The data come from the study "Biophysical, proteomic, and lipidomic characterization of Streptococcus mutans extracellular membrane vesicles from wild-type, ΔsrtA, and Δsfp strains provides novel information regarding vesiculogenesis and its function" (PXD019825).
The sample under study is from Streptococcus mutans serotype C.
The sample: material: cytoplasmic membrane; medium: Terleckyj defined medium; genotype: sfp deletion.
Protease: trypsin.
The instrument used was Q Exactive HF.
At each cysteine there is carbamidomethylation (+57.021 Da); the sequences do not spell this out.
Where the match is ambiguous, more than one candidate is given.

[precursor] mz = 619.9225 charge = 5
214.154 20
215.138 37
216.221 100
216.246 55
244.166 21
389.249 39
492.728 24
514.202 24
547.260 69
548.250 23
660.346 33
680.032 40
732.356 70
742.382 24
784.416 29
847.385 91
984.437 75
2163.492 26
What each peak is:
ion	m/z
y3 +LTR	389.249
y6 +NND	732.356
y7 +D	847.385
y8 +H	984.437
y8++	492.728
y17+++	680.032
y9-NH3++	548.250
a2	214.154
LT internal	215.138
Candidate: QIFGVHGFGDFRVPSLILQHDNNDLTR
How sure: toss-up
Lower-ranked matches: none